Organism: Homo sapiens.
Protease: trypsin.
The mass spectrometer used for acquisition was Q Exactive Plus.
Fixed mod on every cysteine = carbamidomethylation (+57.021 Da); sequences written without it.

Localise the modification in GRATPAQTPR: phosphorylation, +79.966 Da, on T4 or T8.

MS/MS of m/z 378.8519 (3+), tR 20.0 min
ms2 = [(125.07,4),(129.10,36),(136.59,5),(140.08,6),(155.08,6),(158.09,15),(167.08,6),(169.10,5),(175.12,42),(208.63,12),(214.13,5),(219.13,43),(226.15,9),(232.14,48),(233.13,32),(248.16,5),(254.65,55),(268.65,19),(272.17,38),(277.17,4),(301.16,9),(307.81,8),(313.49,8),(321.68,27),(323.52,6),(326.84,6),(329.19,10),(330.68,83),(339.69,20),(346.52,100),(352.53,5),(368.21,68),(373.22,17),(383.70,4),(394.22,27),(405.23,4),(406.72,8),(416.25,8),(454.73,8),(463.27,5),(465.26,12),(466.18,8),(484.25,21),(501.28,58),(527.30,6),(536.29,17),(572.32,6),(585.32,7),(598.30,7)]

The site is T4, and the peptide is written GRAT[Phospho]PAQTPR. The observation of y3 at 373.22, b4 at 466.18 and y4 at 501.28 is consistent with T4 and inconsistent with T8.

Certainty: firm, 99%
Matched peaks:
368.21	b4-H3PO4
501.28	y4
175.12	y1
272.17	y2
233.13	b5-H3PO4^2
484.25	y4-NH3
268.65	b6-H3PO4^2
536.29	b6-H3PO4
373.22	y3
158.09	y1-NH3
465.26	b5-H3PO4
466.18	b4
307.81	y8^3
572.32	y5
214.13	b2
136.59	y2^2